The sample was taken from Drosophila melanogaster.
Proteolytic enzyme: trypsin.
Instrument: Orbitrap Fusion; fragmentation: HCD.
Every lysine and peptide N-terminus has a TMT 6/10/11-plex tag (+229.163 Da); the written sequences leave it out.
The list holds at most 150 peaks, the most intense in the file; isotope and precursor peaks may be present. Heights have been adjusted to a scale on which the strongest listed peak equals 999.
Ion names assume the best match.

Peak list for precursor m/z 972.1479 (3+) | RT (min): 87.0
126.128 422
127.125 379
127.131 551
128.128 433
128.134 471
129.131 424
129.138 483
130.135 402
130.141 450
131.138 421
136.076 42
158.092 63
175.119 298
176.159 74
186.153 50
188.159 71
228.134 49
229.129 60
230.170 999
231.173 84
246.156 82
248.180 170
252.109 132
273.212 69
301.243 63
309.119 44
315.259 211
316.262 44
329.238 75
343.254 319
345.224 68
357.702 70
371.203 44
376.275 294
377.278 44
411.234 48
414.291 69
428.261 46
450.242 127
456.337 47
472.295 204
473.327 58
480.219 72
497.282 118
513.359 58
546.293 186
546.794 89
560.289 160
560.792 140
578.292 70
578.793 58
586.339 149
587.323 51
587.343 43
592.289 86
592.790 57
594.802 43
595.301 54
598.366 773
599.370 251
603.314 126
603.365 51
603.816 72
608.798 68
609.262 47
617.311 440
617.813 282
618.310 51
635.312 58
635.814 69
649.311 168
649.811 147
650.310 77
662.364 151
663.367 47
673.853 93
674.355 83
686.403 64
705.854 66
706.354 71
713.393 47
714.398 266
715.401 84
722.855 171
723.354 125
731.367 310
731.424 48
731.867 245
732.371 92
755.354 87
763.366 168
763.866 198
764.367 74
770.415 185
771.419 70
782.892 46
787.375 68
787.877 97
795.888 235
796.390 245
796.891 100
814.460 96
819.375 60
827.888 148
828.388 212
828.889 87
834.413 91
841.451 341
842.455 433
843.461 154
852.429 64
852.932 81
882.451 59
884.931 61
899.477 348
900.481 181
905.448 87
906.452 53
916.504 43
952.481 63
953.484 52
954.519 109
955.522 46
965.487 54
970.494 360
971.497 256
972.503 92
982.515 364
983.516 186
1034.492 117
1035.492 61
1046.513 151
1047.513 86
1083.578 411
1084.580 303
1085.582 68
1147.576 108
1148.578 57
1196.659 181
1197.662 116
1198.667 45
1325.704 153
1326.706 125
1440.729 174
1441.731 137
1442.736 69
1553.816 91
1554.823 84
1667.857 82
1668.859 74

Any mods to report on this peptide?
Yes, report oxidation on M7 and oxidation on M21.

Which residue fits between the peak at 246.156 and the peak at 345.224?
Subtraction gives 99.068, which matches the residue mass of valine (V) (99.068).

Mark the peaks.
mz,ion
126.128,reporter
127.125,reporter
127.131,reporter
128.128,reporter
128.134,reporter
129.131,reporter
129.138,reporter
130.135,reporter
130.141,reporter
131.138,reporter
158.092,y1-NH3
175.119,y1
229.129,y2-NH3
230.170,intact tag
231.173,intact tag isotope
246.156,y2
315.259,a1
316.262,a1 isotope
343.254,b1
345.224,y3
428.261,y4-CH4SO
472.295,b2
480.219,int HNLD
586.339,b3
587.343,b3 isotope
592.289,b8++
592.790,b8++ isotope
598.366,y6-CH4SO
599.370,y6-CH4SO isotope
649.311,b9++
649.811,b9++ isotope
650.310,b9++ 2nd isotope
662.364,y6
663.367,y6 isotope
686.403,a4
705.854,b10++
706.354,b10++ isotope
713.393,y7-CH4SO
714.398,b4
715.401,b4 isotope
763.366,b11++
763.866,b11++ isotope
764.367,b11++ 2nd isotope
770.415,y8-CH4SO
771.419,y8-CH4SO isotope
814.460,a5
819.375,b12-NH3++
827.888,b12++
828.388,b12++ isotope
828.889,b12++ 2nd isotope
834.413,y8
841.451,y9-CH4SO
842.455,b5
843.461,b5 isotope
882.451,b6-NH3
899.477,b6
900.481,b6 isotope
905.448,y9
906.452,y9 isotope
970.494,y10-CH4SO
971.497,y10-CH4SO isotope
972.503,y10-CH4SO 2nd isotope
982.515,b7-CH4SO
983.516,b7-CH4SO isotope
1034.492,y10
1035.492,y10 isotope
1046.513,b7
1047.513,b7 isotope
1083.578,y11-CH4SO
1084.580,y11-CH4SO isotope
1085.582,y11-CH4SO 2nd isotope
1147.576,y11
1148.578,y11 isotope
1196.659,y12-CH4SO
1197.662,y12-CH4SO isotope
1198.667,y12-CH4SO 2nd isotope
1325.704,y13-CH4SO
1326.706,y13-CH4SO isotope
1440.729,y14-CH4SO
1441.731,y14-CH4SO isotope
1442.736,y14-CH4SO 2nd isotope
1553.816,y15-CH4SO
1554.823,y15-CH4SO isotope
1667.857,y16-CH4SO
1668.859,y16-CH4SO isotope

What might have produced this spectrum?
IENQQGM[+15.9949]HNLDEIIEAGDGIM[+15.9949]VAR - 99%